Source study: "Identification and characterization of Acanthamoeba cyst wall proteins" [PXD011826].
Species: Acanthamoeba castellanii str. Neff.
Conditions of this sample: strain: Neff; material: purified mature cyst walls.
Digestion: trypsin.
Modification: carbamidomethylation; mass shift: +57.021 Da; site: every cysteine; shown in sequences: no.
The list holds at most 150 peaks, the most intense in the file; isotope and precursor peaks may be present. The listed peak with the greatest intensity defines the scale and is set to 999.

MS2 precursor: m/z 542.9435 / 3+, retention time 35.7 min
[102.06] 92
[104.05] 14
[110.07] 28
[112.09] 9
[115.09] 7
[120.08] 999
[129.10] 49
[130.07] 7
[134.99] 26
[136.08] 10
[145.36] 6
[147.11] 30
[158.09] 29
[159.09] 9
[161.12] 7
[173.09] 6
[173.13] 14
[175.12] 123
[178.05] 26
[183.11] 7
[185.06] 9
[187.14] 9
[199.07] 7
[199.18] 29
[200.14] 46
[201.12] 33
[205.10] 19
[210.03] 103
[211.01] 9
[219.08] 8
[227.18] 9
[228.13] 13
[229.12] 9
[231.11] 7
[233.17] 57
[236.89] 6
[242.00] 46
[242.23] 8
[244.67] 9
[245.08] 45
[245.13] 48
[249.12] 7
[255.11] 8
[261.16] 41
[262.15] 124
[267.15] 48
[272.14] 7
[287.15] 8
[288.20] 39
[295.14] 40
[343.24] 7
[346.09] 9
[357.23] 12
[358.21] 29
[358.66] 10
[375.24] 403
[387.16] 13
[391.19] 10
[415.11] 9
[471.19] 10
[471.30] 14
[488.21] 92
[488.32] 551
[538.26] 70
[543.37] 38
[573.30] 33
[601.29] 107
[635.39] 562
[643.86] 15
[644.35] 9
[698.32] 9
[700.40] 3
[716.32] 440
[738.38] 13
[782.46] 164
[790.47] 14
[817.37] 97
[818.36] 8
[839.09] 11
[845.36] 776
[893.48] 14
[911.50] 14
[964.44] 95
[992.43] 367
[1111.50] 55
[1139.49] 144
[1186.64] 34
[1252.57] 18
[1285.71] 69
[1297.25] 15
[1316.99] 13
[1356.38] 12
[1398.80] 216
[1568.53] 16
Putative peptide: DRDTLDEFFLLSR 0.99
Modifications: none
Chemical formula: C72H111N19O24
Monoisotopic mass: 1625.8049 Da
Intensity explained: 82%
Backbone bonds with an ion: 11 of 12
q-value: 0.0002
From protein: Ankyrin repeat-containing protein (ACA1_149050, L8HDA1)
Location: 39-51
Protein's organism: Acanthamoeba castellanii
Measured neutral mass: 1625.809 Da
Fragment annotation:
102.06,imm(E)
112.09,imm(R-NH3)
120.08,imm(F)
158.09,y1-NH3
173.13,LS-CO internal
175.12,y1
183.11,LS-H2O internal
199.18,LL-CO internal
201.12,LS internal
227.18,LL internal
229.12,LD internal
233.17,FL-CO internal
244.67,y4 2+
245.08,DE internal
245.13,y2-NH3
255.11,b2-NH3
261.16,FL internal
262.15,y2
267.15,FF-CO internal
272.14,b2
295.14,FF internal
357.23,y3-H2O
358.21,y3-NH3
358.66,b6 2+
375.24,y3
387.16,b3
471.19,b4-NH3
471.30,y4-NH3
488.21,b4
488.32,y4
573.30,a5
601.29,b5
635.39,y5
698.32,b6-H2O
716.32,b6
782.46,y6
817.37,a7
845.36,b7
893.48,y7-H2O
911.50,y7
964.44,a8
992.43,b8
1139.49,b9